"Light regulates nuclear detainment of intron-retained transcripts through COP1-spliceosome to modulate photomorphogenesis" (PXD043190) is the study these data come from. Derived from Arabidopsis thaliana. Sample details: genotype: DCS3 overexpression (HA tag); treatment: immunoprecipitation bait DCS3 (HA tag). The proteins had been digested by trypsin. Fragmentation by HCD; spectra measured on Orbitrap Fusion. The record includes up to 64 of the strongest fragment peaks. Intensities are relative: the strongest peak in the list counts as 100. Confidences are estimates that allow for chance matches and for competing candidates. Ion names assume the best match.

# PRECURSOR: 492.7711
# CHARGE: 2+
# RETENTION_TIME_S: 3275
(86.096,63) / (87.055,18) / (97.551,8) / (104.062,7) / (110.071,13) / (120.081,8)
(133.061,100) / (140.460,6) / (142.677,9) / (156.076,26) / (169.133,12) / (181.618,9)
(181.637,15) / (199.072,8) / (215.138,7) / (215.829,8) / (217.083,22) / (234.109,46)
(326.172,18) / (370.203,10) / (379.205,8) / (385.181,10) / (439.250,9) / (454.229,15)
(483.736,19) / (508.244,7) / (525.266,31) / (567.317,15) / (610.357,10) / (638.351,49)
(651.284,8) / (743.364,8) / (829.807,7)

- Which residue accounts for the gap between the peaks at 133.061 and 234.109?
  The interval measures 101.048 and matches threonine (T), residue mass 101.048.

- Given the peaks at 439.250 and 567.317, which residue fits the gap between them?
  Delta = 128.067; match: glutamine (Q) (residue mass 128.059).

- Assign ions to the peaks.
  86.096 L/I immonium, 87.055 N immonium, 133.061 y1, 215.138 internal IT, 217.083 y2-NH3, 234.109 y2, 326.172 internal PVE, 439.250 b4, 454.229 internal PVEQ, 525.266 internal PVEQA, 567.317 b5, 610.357 a6, 638.351 b6

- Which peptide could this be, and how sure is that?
  LPVEQAITN
P(correct): 99%
Other contenders: n/a

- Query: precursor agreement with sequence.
  m/z calculated: 492.7717. Resulting error: -1.1 ppm.

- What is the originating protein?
  AT5G66420 protein (At5g66420, Q9FJZ7), residues 735 to 743; it is shared, with other genes numbering 3.

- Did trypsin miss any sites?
  None present.